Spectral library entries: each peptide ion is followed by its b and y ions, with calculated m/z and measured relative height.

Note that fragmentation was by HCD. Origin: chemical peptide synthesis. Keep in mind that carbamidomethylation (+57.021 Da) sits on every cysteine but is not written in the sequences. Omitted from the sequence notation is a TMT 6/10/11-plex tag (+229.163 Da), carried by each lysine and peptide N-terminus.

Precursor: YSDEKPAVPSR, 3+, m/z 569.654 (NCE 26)
    175.119  15 "y1"
    359.204  4 "y3"
    393.234  3 "b1"
    492.314  21 "y7^2+"
    541.300  27 "b5^2+"
    556.835  100 "y8^2+"
    595.292  55 "b3"
    614.348  2 "y9^2+"
    625.345  6 "b7^2+"
    626.362  13 "y6"
    657.864  8 "y10^2+"
    674.879  36 "b8^2+"
    724.335  8 "b4"
    766.922  22 "b10^2+"

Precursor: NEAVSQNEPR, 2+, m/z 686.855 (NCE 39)
    175.119  16 "y1"
    272.172  100 "y2"
    344.213  14 "b1"
    473.256  20 "b2"
    515.257  2 "y4"
    544.293  29 "b3"
    643.361  28 "b4"
    730.393  14 "b5"
    829.416  5 "y7"
    858.452  10 "b6"
    900.453  12 "y8"
    972.495  11 "b7"
    1029.496  5 "y9"
    1101.537  15 "b8"

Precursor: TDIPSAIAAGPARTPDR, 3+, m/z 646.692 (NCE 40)
    175.119  96 "y1"
    322.677  1 "y5^2+"
    331.218  8 "b1"
    387.199  12 "y3"
    406.722  3 "y7^2+"
    435.233  5 "y8^2+"
    446.245  100 "b2"
    470.752  4 "y9^2+"
    488.246  10 "y4"
    506.270  4 "y10^2+"
    559.329  66 "b3"
    562.812  3 "y11^2+"
    598.331  3 "y12^2+"
    641.847  3 "y13^2+"
    656.382  4 "b4"
    690.373  31 "y14^2+"
    725.914  3 "b13^2+"
    743.414  27 "b5"
    746.915  33 "y15^2+"
    776.438  1 "b14^2+"
    804.429  5 "y16^2+"
    812.437  1 "y7"
    814.451  61 "b6"
    869.459  6 "y8"
    882.478  21 "b16^2+"
    927.535  10 "b7"
    940.496  2 "y9"
    998.572  6 "b8"
    1011.533  3 "y10"
    1069.609  3 "b9"
    1126.631  3 "b10"
    1379.739  2 "y14"
    1607.850  3 "y16"

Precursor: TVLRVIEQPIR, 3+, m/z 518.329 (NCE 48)
    175.119  100 "y1"
    193.132  1 "y3^2+"
    257.161  2 "y4^2+"
    288.203  5 "y2"
    331.218  43 "b1"
    350.239  34 "b4^2+"
    385.256  32 "y3"
    399.774  11 "b5^2+"
    430.286  66 "b2"
    456.316  19 "b6^2+"
    505.809  1 "y8^2+"
    513.314  22 "y4"
    520.837  60 "b7^2+"
    543.370  25 "b3"
    562.351  4 "y9^2+"
    584.866  24 "b8^2+"
    611.885  3 "y10^2+"
    633.393  3 "b9^2+"
    642.357  21 "y5"
    755.441  18 "y6"
    854.509  13 "y7"
    1040.667  3 "b7"

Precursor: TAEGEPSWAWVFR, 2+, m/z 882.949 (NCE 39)
    175.119  61 "y1"
    322.187  18 "y2"
    331.218  55 "b1"
    402.255  35 "b2"
    421.256  12 "y3"
    531.298  41 "b3"
    588.319  25 "b4"
    607.335  16 "y4"
    678.372  14 "y5"
    717.362  100 "b5"
    814.414  6 "b6"
    864.452  8 "y6"
    901.446  33 "b7"
    951.484  2 "y7"
    1048.536  90 "y8"
    1087.526  12 "b8"
    1158.563  35 "b9"
    1177.579  4 "y9"
    1234.600  31 "y10"
    1344.642  6 "b10"
    1363.643  10 "y11"
    1434.680  14 "y12"

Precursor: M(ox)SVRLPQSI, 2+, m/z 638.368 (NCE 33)
    132.102  9 "y1"
    219.134  47 "y2"
    347.193  4 "y3"
    360.207  39 "b4^2+"
    377.206  31 "b1"
    416.749  37 "b5^2+"
    444.245  100 "y4"
    464.238  13 "b2"
    465.276  11 "b6^2+"
    529.305  48 "b7^2+"
    557.329  32 "y5"
    563.306  11 "b3"
    572.821  65 "b8^2+"
    713.430  12 "y6"
    719.407  13 "b4"
    812.499  55 "y7"
    832.491  8 "b5"
    899.531  57 "y8"
    1057.603  31 "b7"

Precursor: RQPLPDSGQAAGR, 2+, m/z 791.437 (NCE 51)
    175.119  87 "y1"
    232.140  16 "y2"
    303.178  17 "y3"
    374.215  19 "y4"
    386.271  100 "b1"
    468.777  39 "b6^2+"
    502.273  3 "y5"
    512.293  6 "b7^2+"
    514.330  9 "b2"
    540.804  7 "b8^2+"
    559.295  11 "y6"
    646.327  83 "y7"
    724.467  10 "b4"
    761.354  6 "y8"
    858.406  19 "y9"
    936.546  17 "b6"
    1068.543  7 "y11"
    1080.600  6 "b8"

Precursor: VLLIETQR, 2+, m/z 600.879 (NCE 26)
    175.119  69 "y1"
    303.178  5 "y2"
    329.239  87 "b1"
    404.225  88 "y3"
    442.323  44 "b2"
    533.268  15 "y4"
    555.407  52 "b3"
    646.352  31 "y5"
    668.491  49 "b4"
    759.436  34 "y6"
    797.533  100 "b5"
    872.520  78 "y7"
    898.581  23 "b6"
    1026.640  21 "b7"

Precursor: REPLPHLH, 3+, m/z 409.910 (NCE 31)
    156.077  90 "y1"
    193.639  5 "b1^2+"
    258.161  8 "b2^2+"
    269.161  10 "y2"
    306.687  2 "b3^2+"
    363.229  18 "b4^2+"
    386.271  3 "b1"
    406.220  2 "y3"
    411.755  54 "b5^2+"
    480.285  100 "b6^2+"
    503.272  11 "y4"
    515.314  6 "b2"
    536.827  13 "b7^2+"
    725.451  22 "b4"
    822.503  7 "b5"
    959.562  6 "b6"

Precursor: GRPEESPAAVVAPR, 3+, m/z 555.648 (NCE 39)
    175.119  22 "y1"
    222.150  13 "b2^2+"
    272.172  15 "y2"
    335.198  20 "b4^2+"
    343.209  15 "y3"
    390.740  8 "y8^2+"
    399.719  25 "b5^2+"
    442.277  29 "y4"
    443.235  16 "b6^2+"
    443.293  5 "b2"
    491.761  6 "b7^2+"
    527.280  32 "b8^2+"
    541.346  22 "y5"
    562.799  100 "b9^2+"
    563.299  48 "y11^2+"
    611.825  6 "y12^2+"
    612.333  71 "b10^2+"
    661.867  22 "b11^2+"
    669.388  1 "b4"
    683.420  21 "y7"
    697.385  9 "b12^2+"
    745.912  3 "b13^2+"
    780.473  31 "y8"
    798.431  2 "b5"
    867.505  14 "y9"
    885.463  2 "b6"
    996.547  5 "y10"
    1053.553  1 "b8"
    1124.590  5 "b9"
    1125.590  3 "y11"
    1222.643  5 "y12"
    1223.658  5 "b10"

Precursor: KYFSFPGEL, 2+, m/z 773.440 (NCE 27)
    261.145  2 "y2"
    318.166  2 "y3"
    415.219  73 "y4"
    492.800  12 "b4^2+"
    562.287  8 "y5"
    566.334  71 "b5^2+"
    587.428  5 "b1"
    614.860  7 "b6^2+"
    643.371  17 "b7^2+"
    707.892  100 "b8^2+"
    750.491  3 "b2"
    897.560  4 "b3"
    984.592  7 "b4"
    1131.660  28 "b5"